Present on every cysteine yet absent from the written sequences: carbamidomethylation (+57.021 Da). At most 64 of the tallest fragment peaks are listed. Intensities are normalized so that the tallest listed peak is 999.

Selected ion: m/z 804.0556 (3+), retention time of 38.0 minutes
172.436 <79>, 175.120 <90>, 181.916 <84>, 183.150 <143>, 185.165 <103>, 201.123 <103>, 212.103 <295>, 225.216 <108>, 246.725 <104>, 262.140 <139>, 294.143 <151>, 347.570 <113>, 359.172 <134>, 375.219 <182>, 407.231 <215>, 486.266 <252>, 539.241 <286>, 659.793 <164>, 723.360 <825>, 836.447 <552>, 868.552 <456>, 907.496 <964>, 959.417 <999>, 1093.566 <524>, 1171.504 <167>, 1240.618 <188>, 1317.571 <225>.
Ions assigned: y2 +DK at 262.140; y3 +L at 375.219; y6 +YNA at 723.360; y7 +L at 836.447; y8 +A at 907.496; y9 +W at 1093.566; y10 +F at 1240.618; b5 at 539.241; b8 +YWA at 959.417; b11 +PNF at 1317.571; int PN at 212.103; int PNF at 359.172
Possible peptides:
* GLCHAYWAPNFWALYNALDK (probable, 90%)
Modifications: only the fixed ones
Share of listed intensity explained: 69%
Cleavages seen: 9 of 19
Taxon: Homo sapiens
Observed mass: 2409.145 Da

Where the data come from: Sample: Homo sapiens. Recorded for this sample: run type: fraction series; strain: Hep3B; material: cells; health: hepatocellular carcinoma; method: Q Exactive, data-dependent LC-MS/MS; fraction: fraction 21. Method used for fragmentation: HCD.